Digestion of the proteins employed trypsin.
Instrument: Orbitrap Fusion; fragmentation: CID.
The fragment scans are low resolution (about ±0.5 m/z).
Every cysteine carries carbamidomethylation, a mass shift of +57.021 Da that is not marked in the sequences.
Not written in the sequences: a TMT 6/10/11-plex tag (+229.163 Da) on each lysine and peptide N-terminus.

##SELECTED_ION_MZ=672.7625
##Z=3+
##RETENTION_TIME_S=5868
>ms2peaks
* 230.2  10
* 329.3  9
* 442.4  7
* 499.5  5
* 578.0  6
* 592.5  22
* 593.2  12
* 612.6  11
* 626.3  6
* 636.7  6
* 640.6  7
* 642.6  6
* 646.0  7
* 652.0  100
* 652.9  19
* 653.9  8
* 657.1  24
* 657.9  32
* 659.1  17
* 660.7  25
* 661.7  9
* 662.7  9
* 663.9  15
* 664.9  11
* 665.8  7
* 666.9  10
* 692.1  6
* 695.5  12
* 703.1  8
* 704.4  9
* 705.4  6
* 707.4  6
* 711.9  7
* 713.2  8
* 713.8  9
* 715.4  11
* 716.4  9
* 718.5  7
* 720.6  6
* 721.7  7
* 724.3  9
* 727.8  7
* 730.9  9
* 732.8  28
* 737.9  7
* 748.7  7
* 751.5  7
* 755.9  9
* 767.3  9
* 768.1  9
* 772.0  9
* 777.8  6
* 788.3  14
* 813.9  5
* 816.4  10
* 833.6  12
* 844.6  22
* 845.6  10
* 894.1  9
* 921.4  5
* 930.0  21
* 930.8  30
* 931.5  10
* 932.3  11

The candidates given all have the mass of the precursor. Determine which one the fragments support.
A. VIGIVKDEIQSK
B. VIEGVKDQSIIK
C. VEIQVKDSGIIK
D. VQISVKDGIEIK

Select A (VIGIVKDEIQSK).

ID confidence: 0.99
Annotated peaks:
  329.3 b1
  442.4 b2
  499.5 b3
  592.5 b7^2
  612.6 b4
  657.1 b8^2
  666.9 parent-H2O^3
  703.1 y8^2
  704.4 y4
  713.8 b9^2
  788.3 y10^2
  816.4 y5-NH3
  833.6 y5
  844.6 y11^2